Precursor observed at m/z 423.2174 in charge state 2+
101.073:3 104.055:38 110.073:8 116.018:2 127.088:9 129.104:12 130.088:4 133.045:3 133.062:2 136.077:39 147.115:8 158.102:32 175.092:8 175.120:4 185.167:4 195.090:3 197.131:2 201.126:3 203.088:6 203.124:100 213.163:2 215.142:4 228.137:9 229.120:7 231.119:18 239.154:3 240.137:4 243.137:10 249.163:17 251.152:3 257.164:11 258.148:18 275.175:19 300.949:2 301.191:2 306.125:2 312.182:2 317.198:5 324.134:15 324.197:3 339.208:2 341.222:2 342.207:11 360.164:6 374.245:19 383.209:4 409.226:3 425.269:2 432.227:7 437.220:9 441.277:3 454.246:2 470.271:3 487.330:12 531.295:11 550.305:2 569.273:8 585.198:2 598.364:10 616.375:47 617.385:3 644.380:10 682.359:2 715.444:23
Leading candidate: YIDAHLN
Certainty: 98%
Formula: C38H56N10O12; Mass error: +14.6 ppm; Intensity explained: 17%; Cleavages seen: 5 of 6; Protein match: Acyl carrier protein (acpP, A0AAW9JU59); Protein positions: 74-80; Measured neutral mass: 844.420 Da; Residues whose order the peaks leave open: H5-L6
Annotation:
mz,ion
133.062,y1 +N
383.209,y3 +HL
454.246,y4 +A
569.273,y5 +D
682.359,y6 +I
228.137,y2-H2O
229.120,y2-NH3
437.220,y4-NH3
249.163,a2
110.073,Imm-H
136.077,Imm-Y
Probably co-isolated: MVEIVQK/2 at m/z 423.75, with y1 147.115, b2 231.119, y2 275.175, b3 360.164, y3 374.245, y4 487.330, y5 616.375, y6 715.444

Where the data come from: enzyme=trypsin. Instrument: Q Exactive HF-X (fragmentation by HCD).